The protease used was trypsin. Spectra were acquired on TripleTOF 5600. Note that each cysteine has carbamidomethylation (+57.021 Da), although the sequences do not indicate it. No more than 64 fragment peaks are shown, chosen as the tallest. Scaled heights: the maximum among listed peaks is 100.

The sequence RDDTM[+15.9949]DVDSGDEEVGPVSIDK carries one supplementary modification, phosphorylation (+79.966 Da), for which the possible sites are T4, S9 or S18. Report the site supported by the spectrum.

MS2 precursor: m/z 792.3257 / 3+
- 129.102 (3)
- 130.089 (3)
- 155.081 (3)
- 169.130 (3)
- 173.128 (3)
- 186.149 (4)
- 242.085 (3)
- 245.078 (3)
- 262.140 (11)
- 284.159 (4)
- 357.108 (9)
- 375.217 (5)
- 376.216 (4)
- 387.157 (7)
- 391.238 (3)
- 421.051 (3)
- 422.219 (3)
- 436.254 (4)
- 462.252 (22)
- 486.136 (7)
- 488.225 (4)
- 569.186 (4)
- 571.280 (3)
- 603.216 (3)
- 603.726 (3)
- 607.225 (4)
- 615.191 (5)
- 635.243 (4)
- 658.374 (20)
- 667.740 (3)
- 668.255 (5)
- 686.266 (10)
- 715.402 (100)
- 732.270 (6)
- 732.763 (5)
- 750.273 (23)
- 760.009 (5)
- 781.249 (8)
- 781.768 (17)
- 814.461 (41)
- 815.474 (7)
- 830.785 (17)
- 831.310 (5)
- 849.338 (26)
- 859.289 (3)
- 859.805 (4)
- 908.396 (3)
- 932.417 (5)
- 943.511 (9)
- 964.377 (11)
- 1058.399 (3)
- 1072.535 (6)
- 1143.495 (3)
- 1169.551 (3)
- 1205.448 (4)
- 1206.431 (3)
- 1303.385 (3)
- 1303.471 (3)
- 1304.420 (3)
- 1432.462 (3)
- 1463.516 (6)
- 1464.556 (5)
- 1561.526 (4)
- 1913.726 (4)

The site is S9: RDDTM[+15.9949]DVDS[+79.9663]GDEEVGPVSIDK. The observation of b6 at 750.273, b7 at 849.338 and b8 at 964.377 is consistent with S9 and inconsistent with T4. y4 at 462.252, y7 at 715.402 and y8 at 814.461 will fit S9 but will not fit S18.

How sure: high
Annotation: 129.102 y1-H2O, 130.089 y1-NH3, 155.081 int GP, 245.078 int DE, 262.140 y2, 284.159 int PVS, 375.217 y3, 387.157 b3, 462.252 y4, 603.216 b11-H3PO4²⁺, 635.243 b5, 658.374 y6, 667.740 b12-H3PO4²⁺, 715.402 y7, 732.270 b6-H2O, 750.273 b6, 781.249 b13²⁺, 814.461 y8, 830.785 b14²⁺, 849.338 b7, 859.289 b15²⁺, 943.511 y9, 964.377 b8, 1072.535 y10, 1169.551 y11-H2O, 1205.448 b11-H3PO4, 1432.462 b12, 1463.516 b13-H3PO4, 1561.526 b13, 1913.726 b17